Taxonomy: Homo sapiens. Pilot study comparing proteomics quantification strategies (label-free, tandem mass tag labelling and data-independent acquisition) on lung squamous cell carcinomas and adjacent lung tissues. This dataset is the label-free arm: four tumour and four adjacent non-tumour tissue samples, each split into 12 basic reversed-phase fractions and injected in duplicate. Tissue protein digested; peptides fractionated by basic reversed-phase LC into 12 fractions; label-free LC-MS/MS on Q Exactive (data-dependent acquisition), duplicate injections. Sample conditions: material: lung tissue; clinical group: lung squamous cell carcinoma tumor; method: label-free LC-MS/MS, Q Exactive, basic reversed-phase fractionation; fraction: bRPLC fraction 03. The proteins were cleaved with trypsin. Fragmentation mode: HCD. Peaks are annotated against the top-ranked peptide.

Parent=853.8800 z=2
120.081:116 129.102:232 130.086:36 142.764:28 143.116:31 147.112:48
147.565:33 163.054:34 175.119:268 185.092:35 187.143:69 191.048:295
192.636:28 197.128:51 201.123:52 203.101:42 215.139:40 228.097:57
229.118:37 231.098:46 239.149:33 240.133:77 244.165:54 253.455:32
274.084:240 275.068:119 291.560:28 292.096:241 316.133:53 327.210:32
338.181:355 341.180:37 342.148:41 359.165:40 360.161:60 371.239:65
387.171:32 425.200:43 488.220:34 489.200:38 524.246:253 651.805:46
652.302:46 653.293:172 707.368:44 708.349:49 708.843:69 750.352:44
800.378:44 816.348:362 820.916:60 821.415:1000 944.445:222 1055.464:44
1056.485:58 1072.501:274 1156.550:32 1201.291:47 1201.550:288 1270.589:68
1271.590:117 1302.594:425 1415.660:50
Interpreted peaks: a1 at 163.05, y1 at 175.12, int(TI-CO) at 187.14, b1 at 191.05, int(TI-H2O) at 197.13, int(TE-CO) at 203.10, int(TI) at 215.14, b2-CH4SO at 228.10, int(TE) at 231.10, b2-H2O at 274.08, b2 at 292.10, y2 at 338.18, b3-CH4SO at 341.18, b3-H2O at 387.17, b4-H2O at 488.22, y4 at 524.25, y10++ at 651.81, y10++ iso1 at 652.30, y5 at 653.29, y11++ at 708.35, y12-NH3++ at 750.35, y6 at 816.35, y7 at 944.45, y8-NH3 at 1055.46, y8 at 1072.50, y9 at 1201.55, y10 at 1302.59, y11 at 1415.66
Hits:
* (+43.01)-M(+15.99)TITEQKYEGEYR (0.90)
Molecular formula: C72H111N19O27S; Calculated mass: 1705.7618 Da; Precursor error: -9.5 ppm; Share of listed intensity explained: 58%; Bonds covered: 11 of 12; Measured neutral mass: 1705.745 Da; Order taken from the database: G10-E11